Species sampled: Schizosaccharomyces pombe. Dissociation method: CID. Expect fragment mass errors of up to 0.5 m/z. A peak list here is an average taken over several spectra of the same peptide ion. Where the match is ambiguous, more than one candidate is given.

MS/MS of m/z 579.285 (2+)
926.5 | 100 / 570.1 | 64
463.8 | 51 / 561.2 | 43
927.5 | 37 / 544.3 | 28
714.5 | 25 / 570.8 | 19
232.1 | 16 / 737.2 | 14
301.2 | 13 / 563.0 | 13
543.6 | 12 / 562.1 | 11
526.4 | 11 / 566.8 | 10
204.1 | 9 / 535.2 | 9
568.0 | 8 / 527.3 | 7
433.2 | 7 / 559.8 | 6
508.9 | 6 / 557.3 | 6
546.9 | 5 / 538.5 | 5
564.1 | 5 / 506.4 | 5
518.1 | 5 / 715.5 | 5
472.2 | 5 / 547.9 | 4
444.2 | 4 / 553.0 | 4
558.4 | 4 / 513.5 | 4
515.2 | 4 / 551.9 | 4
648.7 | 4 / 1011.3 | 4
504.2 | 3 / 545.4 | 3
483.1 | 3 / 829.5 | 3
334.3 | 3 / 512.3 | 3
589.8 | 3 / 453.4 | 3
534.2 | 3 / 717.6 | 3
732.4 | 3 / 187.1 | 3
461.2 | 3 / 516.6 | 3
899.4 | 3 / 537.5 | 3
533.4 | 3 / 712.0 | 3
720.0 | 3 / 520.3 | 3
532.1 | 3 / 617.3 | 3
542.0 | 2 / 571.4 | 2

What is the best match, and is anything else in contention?
C[Carbamidomethyl]APDPTQLQK 99%

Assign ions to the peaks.
a2 204.1, b2 232.1, a3 301.2, b4 444.2, y8^2+ 463.8, p-H2O^2+ 570.1, y5 617.3, y6 714.5, y6 13C 715.5, y7 829.5, y8 926.5, y8 13C 927.5

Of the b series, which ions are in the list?
b2 and b4.